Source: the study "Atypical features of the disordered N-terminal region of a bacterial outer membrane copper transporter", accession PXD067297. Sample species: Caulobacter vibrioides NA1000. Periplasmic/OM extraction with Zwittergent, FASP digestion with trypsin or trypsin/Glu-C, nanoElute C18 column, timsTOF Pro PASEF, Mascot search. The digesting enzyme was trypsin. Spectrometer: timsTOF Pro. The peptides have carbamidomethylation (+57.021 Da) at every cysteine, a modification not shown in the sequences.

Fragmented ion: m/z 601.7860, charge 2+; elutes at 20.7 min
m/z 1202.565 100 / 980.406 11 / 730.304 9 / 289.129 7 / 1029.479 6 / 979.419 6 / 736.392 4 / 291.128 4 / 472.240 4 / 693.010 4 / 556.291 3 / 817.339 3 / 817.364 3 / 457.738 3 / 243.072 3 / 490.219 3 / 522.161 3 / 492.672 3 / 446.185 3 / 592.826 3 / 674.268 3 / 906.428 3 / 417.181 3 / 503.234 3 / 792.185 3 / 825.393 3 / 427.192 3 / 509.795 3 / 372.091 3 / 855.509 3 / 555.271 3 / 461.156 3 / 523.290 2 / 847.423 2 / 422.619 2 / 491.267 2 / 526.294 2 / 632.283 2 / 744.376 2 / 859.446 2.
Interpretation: [-17.0265]-QDRPTMIACK (uncertain)
Neutral mass: 1201.557 Da
Peak annotations: 491.267 (y4), 825.393 (b7), 1202.565 (parent)